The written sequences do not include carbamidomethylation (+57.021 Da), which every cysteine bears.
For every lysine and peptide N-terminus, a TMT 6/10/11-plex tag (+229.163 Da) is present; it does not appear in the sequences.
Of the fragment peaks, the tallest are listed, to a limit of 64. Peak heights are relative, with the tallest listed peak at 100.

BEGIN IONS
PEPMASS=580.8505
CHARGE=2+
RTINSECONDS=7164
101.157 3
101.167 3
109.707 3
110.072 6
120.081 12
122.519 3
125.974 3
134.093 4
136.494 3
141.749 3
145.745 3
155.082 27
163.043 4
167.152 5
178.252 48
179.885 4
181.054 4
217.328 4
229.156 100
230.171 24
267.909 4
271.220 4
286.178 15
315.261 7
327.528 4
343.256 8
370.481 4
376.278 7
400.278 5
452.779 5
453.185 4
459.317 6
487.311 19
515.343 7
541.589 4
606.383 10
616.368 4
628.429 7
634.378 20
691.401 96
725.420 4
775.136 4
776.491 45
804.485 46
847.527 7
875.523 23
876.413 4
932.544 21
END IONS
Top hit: IGSFGIAGPL, high, 99%
PTMs: only the fixed ones; Elemental formula: C52[13C]4H90N11[15N]O14; Precursor error: +5.2 ppm; Explained intensity: 74%; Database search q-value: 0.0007; Source protein: Methyl-accepting chemotaxis sensory transducer (Dhaf_4516, B8FWL9); Residues: 88-97; Organism: Desulfitobacterium hafniense; Specificity: one end was not made by the enzyme; Order not fixed by the main ion series: P9-L10
Explained peaks:
229.156 y2
691.401 b5
804.485 b6
776.491 a6
155.082 int(GP)
230.171 tag ion
875.523 b7
932.544 b8
634.378 b4
487.311 b3
286.178 y3
120.081 imm F
606.383 a4
343.256 b1
847.527 a7
315.261 a1
459.317 a3
400.278 b2
616.368 b4-H2O

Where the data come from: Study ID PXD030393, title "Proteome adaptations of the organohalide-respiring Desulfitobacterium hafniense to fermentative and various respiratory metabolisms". The origin of the sample is Desulfitobacterium hafniense DCB-2. The peptides result from digestion with trypsin. MS instrument: Orbitrap Fusion Lumos | fragmentation: HCD.